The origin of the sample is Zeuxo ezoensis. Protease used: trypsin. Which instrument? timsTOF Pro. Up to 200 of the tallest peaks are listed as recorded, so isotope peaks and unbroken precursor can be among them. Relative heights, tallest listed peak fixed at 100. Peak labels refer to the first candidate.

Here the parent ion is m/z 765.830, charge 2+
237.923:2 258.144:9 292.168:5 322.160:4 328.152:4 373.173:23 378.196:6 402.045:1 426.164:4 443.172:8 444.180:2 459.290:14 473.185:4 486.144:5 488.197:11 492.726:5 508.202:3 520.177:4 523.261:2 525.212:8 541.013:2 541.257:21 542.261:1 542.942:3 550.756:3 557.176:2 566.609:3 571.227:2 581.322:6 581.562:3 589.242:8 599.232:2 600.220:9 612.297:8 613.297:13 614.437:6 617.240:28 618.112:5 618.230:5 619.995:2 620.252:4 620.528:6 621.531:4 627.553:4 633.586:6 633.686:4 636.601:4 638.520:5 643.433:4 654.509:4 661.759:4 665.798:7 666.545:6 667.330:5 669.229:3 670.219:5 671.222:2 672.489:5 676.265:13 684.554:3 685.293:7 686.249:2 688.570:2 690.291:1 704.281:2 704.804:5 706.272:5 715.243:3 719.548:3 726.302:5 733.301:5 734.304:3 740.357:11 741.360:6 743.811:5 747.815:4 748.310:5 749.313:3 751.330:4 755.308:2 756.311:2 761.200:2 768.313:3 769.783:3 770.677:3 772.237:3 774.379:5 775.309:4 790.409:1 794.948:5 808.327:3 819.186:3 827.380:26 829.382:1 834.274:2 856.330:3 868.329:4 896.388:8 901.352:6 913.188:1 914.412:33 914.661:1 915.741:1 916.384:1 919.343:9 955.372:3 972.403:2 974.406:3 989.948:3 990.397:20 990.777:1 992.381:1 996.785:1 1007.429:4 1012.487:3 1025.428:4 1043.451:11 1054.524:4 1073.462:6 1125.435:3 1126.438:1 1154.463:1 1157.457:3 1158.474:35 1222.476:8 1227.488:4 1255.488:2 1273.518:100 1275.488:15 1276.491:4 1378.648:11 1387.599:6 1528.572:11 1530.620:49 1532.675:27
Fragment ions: b2 at 258.14 | b3 at 373.17 | y4 at 378.20 | int IDDE at 473.19 | b4 at 488.20 | y5 at 541.26 | y5 M+1 at 542.26 | y11-NH3 2+ at 571.23 | a5 at 589.24 | b5-H2O at 599.23 | y6 at 612.30 | b5 at 617.24 | y13-NH3 2+ at 685.29 | b6-H2O at 686.25 | b6 at 704.28 | y7 at 740.36 | y7 M+1 at 741.36 | y8 at 827.38 | b8-H2O at 901.35 | y9 at 914.41 | b8 at 919.34 | b9-H2O at 972.40 | b9 at 990.40 | y10 at 1043.45 | y11 at 1158.47 | b11-H2O at 1222.48 | y12-H2O at 1255.49 | y12 at 1273.52
Proposed sequence: [Carbamidomethyl]-SIDDESSQAYSSGK
Match confidence: 65%
Next best: nothing close